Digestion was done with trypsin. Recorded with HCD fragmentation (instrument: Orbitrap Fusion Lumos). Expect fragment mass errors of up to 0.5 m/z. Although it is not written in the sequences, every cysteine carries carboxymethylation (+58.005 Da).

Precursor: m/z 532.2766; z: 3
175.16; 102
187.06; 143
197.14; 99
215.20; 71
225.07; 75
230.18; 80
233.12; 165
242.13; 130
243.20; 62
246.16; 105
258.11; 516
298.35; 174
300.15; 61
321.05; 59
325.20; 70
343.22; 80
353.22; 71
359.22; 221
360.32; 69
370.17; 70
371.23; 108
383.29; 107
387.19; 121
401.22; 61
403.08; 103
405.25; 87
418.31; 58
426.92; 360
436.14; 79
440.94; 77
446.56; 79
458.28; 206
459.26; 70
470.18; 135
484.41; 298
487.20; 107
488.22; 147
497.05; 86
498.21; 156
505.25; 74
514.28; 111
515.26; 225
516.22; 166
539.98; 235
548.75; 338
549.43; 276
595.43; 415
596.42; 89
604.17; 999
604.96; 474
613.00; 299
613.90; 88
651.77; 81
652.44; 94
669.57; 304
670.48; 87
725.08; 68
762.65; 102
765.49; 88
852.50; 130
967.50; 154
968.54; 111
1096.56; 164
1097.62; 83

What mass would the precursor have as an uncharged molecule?
1593.808 Da, where the mass equals 3 times (m/z − 1.00728).

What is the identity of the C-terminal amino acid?
The residue is arginine (R).

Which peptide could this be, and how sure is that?
AGELQEDSGLHVLAR (very high, 99%)

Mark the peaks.
258.11 = b3, 595.43 = y5, 426.92 = y8(2+), 548.75 = y10(2+), 669.57 = y12(2+), 613.00 = y11(2+), 484.41 = y9(2+), 539.98 = y10-H2O(2+), 359.22 = y3, 458.28 = y4, 298.35 = y5(2+), 1096.56 = y10, 967.50 = y9, 852.50 = y8, 968.54 = y9 13C, 371.23 = b4, 383.29 = y7(2+), 246.16 = y2, 175.16 = y1, 762.65 = y14(2+), 596.42 = y5 13C, 765.49 = y7, 1097.62 = y10 13C, 343.22 = a4, 446.56 = y12(3+), 353.22 = b4-H2O, 459.26 = y4 13C, 360.32 = y3 13C, 725.08 = y13-H2O(2+)

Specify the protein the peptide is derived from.
EF hand domain containing 2 (Efhd2, Q8C845), residues 162 to 176.

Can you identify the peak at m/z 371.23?
The ion b4 accounts for m/z 371.23: the first 4 residues (AGEL), charge 1+.